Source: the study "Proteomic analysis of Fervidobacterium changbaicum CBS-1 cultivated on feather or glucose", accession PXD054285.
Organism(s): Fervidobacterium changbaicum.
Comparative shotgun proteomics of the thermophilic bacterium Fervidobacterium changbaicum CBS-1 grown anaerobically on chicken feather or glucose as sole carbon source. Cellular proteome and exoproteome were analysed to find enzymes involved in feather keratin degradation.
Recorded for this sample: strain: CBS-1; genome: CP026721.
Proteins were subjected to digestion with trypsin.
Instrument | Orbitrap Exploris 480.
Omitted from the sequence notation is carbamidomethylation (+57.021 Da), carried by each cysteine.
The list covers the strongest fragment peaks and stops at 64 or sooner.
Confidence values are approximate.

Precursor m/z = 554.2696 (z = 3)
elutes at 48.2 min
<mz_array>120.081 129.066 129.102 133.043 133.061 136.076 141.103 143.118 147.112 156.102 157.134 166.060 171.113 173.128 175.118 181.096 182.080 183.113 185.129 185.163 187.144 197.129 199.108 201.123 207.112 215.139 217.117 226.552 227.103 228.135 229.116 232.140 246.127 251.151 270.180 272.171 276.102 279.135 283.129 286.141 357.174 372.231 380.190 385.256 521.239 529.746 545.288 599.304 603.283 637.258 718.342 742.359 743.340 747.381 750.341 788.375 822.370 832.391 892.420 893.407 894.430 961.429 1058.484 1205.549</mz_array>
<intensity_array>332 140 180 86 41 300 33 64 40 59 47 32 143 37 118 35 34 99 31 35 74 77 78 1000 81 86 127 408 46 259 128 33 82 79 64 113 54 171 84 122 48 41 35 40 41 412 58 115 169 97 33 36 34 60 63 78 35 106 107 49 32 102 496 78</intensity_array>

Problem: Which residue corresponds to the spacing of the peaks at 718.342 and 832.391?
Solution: Gap: 114.049 | Match: asparagine (N) | Residue mass: 114.043

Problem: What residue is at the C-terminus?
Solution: Arginine, written R.

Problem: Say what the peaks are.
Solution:
175.12 → y1 +R
232.14 → y2 +G
718.34 → y6
832.39 → y7 +N
961.43 → y8 +E
529.75 → y9++ +P
1205.55 → y10 +F
603.28 → y10++
229.12 → b2 +DI
286.14 → b3 +G
357.17 → b4 +A
1058.48 → b10
521.24 → y9-NH3++
201.12 → a2
129.07 → GA internal
143.12 → IG-CO internal
171.11 → IG internal
199.11 → PE-CO internal
227.10 → PE internal
228.14 → GAV internal
120.08 → immonium F

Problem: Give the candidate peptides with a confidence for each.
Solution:
1. DIGAVFPENDENKGR (high, 99%)

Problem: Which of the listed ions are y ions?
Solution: y1, y2, y6, y7, y8, y9 and y10.

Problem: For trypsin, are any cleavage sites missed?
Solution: Missed sites: 1, after K13.

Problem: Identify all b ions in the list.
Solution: b2, b3, b4 and b10.

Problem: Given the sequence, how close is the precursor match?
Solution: Since the calculated m/z is 554.2690, the error works out to +1.0 ppm.